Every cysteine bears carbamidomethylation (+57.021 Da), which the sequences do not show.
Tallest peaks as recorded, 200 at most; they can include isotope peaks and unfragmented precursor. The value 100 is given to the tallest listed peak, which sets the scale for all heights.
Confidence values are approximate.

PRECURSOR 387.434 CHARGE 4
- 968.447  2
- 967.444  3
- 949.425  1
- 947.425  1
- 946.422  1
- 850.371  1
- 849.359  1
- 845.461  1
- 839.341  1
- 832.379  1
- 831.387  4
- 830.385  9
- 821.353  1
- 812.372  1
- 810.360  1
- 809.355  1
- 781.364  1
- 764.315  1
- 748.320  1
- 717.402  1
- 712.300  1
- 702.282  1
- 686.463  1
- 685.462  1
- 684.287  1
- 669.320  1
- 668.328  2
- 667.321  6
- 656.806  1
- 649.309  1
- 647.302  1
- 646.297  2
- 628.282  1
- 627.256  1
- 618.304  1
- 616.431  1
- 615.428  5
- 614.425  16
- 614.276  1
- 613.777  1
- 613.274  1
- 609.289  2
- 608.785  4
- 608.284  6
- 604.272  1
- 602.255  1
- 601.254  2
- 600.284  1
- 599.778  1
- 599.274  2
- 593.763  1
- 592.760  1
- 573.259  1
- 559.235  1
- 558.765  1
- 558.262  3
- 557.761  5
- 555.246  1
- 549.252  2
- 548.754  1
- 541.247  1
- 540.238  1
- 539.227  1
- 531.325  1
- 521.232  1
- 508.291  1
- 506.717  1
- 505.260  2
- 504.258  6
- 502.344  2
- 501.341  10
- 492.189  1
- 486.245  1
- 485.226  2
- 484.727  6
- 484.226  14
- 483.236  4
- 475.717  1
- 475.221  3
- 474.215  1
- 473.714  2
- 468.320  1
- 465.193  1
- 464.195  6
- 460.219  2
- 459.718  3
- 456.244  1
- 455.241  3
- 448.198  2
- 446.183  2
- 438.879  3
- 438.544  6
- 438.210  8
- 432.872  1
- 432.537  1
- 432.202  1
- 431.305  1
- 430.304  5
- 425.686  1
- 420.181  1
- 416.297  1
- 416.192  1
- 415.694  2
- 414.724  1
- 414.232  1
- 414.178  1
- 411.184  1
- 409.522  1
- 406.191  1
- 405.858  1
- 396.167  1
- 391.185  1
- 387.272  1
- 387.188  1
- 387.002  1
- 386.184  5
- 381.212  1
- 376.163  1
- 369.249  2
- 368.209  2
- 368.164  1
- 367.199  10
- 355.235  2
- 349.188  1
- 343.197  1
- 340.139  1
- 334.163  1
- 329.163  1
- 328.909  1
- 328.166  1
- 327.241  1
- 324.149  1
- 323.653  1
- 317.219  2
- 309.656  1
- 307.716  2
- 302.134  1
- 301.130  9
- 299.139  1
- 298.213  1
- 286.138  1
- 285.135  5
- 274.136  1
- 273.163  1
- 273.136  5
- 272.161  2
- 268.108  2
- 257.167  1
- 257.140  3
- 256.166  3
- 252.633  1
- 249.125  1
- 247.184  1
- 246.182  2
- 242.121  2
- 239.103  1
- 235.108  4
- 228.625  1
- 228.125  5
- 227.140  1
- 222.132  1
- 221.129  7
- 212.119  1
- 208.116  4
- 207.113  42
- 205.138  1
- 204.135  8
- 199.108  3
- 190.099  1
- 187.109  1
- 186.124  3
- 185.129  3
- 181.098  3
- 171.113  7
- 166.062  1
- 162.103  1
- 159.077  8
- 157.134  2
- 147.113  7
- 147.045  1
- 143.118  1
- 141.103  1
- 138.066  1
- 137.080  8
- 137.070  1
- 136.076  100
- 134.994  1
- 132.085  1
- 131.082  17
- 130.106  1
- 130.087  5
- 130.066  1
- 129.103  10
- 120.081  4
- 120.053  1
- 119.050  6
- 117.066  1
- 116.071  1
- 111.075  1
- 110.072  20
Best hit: AYPTFHYYHYGK (99%)
Molecular formula: C77H95N17O18; Matched intensity: 69%; Bonds covered: 10 of 11; Protein: Protein disulfide-isomerase A5 (Pdia5, Q921X9); Stretches of unproven order: A1-Y2
Peak identities:
110.072: imm H
111.075: imm H M+1
120.081: imm F
129.103: y1-H2O
130.087: y1-NH3
130.106: y1-H2O M+1
136.076: imm Y
137.080: imm Y M+1
147.113: y1
171.113: int(PT-CO)
181.098: int(PT-H2O)
186.124: y2-H2O
187.109: y2-NH3
199.108: int(PT)
204.135: y2
205.138: y2 M+1
207.113: a2
208.116: a2 M+1
221.129: int(TF-CO)
222.132: int(TF-CO) M+1
235.108: b2
249.125: int(TF)
252.633: y4++
257.140: int(FH-CO)
273.136: int(HY-CO)
274.136: int(HY-CO) M+1
285.135: int(FH)
286.138: int(FH) M+1
301.130: int(HY)
302.134: int(HY) M+1
328.909: y10++++
329.163: y10++++ M+1
334.163: y5++
349.188: y3-H2O
367.199: y3
386.184: int(TFH)
387.188: int(TFH) M+1
405.858: y9+++
415.694: y6++
416.192: y6++ M+1
438.210: y10+++
438.544: y10+++ M+1
438.879: y10+++ M+2
448.198: int(FHY)
464.195: int(HYY)
483.236: int(PTFH)
484.226: y7++
484.727: y7++ M+1
485.226: y7++ M+2
486.245: y4-H2O
504.258: y4
505.260: y4 M+1
549.252: y8-NH3++
557.761: y8++
558.262: y8++ M+1
558.765: y8++ M+2
599.274: y9-H2O++
599.778: y9-H2O++ M+1
600.284: y9-H2O++ M+2
601.254: int(HYYH)
602.255: int(HYYH) M+1
608.284: y9++
608.785: y9++ M+1
609.289: y9++ M+2
627.256: int(YYHY)
646.297: int(PTFHY)
647.302: int(PTFHY) M+1
656.806: y10++
667.321: y5
668.328: y5 M+1
830.385: y6
831.387: y6 M+1
967.444: y7
968.447: y7 M+1
Likely co-fragmented peptide: SALALAVK (2+), giving b2 159.077, y2 246.182, b3 272.161, y3 317.219, b4 343.197, y4 430.304, y5 501.341, y6 614.425, y7 685.462

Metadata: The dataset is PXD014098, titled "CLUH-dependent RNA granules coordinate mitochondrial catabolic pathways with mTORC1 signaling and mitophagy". The sample originates from Mus musculus. Experimental condition: material: primary hepatocytes; genotype: liver-specific Cluh knockout. Digestion enzyme: trypsin. The mass spectrometer used was Q Exactive, with HCD as the fragmentation method.